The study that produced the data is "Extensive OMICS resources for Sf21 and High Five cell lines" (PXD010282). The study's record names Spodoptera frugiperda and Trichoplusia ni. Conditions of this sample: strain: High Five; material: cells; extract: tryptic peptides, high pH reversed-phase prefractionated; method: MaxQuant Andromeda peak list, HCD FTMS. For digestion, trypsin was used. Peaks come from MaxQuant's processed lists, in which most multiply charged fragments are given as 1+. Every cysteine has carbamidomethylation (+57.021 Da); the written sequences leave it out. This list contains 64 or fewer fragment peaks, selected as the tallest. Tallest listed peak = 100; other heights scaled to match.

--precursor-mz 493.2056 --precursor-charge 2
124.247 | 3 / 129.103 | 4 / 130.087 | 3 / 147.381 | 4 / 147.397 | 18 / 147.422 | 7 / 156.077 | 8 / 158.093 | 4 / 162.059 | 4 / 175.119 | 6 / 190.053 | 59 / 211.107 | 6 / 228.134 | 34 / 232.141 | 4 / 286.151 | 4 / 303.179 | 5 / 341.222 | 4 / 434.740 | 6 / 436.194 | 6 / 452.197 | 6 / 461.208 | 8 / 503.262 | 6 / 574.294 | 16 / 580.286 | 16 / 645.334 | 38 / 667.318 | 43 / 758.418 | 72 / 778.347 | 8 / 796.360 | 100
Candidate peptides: {"[Acetyl]-M[Oxidation]ESSNFGR": "very strong"}
Modifications: acetylation on the N-terminus and oxidation on M1
Elemental formula: C39H60N12O16S
Calculated monoisotopic mass: 984.3971 Da
Precursor error: -0.5 ppm
Bond coverage: 5 of 7
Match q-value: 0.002
Peak identities:
y1-NH3 158.093
a1 162.059
y1 175.119
b1 190.053
y2 232.141
prec-CH4SO++ 461.208
y5 580.286
y6 667.318
y7-H2O 778.347
y7 796.360